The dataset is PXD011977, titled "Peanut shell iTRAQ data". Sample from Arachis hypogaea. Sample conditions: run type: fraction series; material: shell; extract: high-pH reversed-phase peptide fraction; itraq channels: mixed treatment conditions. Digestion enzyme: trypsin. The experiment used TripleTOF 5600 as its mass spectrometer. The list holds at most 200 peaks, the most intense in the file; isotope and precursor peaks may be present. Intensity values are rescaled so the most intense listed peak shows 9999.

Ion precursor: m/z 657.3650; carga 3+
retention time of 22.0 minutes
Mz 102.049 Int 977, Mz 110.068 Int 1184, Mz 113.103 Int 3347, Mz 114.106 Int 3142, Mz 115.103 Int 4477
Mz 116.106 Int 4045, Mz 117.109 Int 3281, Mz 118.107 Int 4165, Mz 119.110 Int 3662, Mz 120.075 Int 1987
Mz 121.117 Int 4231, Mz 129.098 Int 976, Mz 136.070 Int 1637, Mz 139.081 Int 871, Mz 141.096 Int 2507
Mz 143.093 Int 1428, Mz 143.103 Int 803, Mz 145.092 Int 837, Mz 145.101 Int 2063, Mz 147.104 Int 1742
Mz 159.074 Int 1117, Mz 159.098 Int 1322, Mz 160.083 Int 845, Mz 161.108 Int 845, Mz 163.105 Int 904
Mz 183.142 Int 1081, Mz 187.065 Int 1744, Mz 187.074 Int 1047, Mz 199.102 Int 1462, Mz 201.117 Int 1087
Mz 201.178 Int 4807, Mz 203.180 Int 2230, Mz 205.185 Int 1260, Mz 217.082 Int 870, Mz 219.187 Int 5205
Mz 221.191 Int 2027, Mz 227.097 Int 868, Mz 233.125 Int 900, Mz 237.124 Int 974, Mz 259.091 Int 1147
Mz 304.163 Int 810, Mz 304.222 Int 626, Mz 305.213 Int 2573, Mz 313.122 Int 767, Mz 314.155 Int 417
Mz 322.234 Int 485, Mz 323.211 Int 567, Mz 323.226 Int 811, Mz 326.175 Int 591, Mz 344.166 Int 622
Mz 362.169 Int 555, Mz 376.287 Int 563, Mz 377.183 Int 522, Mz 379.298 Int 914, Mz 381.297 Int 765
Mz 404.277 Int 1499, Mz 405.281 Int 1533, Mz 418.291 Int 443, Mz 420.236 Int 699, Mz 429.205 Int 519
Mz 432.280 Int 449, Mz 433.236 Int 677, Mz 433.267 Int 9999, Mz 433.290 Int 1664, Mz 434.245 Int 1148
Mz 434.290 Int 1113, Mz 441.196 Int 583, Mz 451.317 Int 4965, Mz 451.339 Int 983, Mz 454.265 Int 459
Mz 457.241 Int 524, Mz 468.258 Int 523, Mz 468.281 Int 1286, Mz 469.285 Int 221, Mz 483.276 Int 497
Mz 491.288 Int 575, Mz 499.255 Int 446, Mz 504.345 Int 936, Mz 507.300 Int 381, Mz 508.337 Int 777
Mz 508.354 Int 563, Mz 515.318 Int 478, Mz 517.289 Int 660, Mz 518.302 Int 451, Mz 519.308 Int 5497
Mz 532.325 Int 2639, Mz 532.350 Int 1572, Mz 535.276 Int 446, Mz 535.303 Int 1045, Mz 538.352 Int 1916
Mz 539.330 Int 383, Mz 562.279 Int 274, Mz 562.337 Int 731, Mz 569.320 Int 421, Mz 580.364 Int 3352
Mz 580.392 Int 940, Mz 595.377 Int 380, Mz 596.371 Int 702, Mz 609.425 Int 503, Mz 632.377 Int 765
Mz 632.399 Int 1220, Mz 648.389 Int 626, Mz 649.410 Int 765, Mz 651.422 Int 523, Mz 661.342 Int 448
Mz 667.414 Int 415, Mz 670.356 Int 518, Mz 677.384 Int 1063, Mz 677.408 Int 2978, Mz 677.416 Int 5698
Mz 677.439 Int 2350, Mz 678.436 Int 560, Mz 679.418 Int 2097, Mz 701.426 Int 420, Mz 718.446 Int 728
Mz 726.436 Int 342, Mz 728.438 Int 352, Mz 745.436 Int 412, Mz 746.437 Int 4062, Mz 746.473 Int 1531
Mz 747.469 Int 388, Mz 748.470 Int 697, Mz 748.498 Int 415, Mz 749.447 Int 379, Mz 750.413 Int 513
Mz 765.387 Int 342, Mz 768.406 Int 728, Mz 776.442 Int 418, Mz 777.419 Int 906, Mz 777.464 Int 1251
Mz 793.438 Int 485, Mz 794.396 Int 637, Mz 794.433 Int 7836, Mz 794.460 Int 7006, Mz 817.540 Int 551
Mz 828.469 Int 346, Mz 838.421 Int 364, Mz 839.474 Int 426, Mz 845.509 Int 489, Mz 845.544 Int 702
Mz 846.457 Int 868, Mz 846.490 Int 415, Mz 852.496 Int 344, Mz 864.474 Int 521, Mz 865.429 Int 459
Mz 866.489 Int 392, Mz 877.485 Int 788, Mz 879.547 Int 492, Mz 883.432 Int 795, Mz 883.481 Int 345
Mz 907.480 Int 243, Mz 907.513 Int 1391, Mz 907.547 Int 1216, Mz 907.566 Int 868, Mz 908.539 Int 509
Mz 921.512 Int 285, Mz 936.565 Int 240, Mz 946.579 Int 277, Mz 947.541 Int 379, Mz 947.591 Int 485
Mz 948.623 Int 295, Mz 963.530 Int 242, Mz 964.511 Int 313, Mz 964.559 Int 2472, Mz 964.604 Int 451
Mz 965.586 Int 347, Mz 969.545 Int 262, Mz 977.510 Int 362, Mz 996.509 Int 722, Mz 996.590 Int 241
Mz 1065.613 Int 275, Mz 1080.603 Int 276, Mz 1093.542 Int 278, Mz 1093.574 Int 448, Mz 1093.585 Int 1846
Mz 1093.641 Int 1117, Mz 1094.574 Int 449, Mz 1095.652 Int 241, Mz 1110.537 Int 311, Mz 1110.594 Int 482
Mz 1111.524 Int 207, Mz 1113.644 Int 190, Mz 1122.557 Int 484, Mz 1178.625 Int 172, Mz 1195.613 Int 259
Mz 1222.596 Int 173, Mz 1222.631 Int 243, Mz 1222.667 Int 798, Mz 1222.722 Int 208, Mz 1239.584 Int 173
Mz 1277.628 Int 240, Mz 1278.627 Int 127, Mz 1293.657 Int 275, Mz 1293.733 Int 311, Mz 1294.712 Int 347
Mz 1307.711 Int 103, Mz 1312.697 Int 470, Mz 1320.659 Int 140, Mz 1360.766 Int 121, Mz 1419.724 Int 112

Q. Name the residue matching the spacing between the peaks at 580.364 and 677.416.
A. The residue mass of proline (P) is 97.053, which matches the gap of 97.052.

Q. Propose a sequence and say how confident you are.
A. {"[iTRAQ8plex]-QVFDLGEEAPEK[iTRAQ8plex]": "very high, 99%"}

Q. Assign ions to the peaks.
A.
113.103 → tag reporter
114.106 → tag reporter
115.103 → tag reporter
116.106 → tag reporter
117.109 → tag reporter
118.107 → tag reporter
119.110 → tag reporter
121.117 → tag reporter
305.213 → tag ion
362.169 → internal-VFD
405.281 → a1
433.267 → b1
451.317 → y1
504.345 → a2
515.318 → b2-17
532.350 → b2
580.364 → y2
651.422 → a3
677.416 → y3
679.418 → b3
777.419 → b4-17
794.433 → b4
877.485 → y5
907.513 → b5
964.559 → b6
1093.585 → b7
1222.631 → b8
1293.657 → b9

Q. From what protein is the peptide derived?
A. Diacylglycerol kinase (Ahy_A08g039720, A0A445BX33), residues 68 to 79.

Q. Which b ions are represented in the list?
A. b1, b2, b3, b4, b5, b6, b7, b8 and b9.

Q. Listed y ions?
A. y1, y2, y3 and y5.

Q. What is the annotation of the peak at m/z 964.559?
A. Identity of m/z 964.559: b6 - the first 6 residues (QVFDLG), charge 1+.